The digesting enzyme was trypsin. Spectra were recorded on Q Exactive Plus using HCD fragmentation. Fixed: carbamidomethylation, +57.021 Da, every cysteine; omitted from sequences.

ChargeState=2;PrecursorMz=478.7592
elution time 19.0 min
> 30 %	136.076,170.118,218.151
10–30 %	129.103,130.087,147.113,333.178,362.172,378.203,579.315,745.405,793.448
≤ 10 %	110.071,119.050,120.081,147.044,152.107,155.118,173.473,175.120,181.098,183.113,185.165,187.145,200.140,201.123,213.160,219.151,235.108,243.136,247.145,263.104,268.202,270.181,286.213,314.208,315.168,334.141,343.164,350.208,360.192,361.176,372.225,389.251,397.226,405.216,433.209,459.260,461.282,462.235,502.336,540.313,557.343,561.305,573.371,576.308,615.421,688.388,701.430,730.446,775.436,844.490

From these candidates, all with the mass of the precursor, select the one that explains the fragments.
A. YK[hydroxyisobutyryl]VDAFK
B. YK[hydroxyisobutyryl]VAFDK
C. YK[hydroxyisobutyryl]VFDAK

Choose C, YK[hydroxyisobutyryl]VFDAK.

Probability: 90%
Peak assignments:
Imm-F	120.081
y1-H2O	129.103
y1-NH3	130.087
Imm-Y	136.076
y1	147.113
y2-H2O	200.140
y2-NH3	201.123
y2	218.151
int. VF-CO	219.151
int. FD-CO	235.108
int. VF	247.145
int. FD	263.104
int. K[hydroxyisobutyryl]V-CO	286.213
int. K[hydroxyisobutyryl]V	314.208
y3-H2O	315.168
y3	333.178
int. FDA	334.141
a2	350.208
b2-H2O	360.192
b2-NH3	361.176
int. VFD	362.172
b2	378.203
y6++	397.226
int. VFDA	433.209
b3-H2O	459.260
y4-H2O	462.235
y5-H2O	561.305
int. K[hydroxyisobutyryl]VFD	576.308
y5	579.315
y6-H2O	775.436
y6	793.448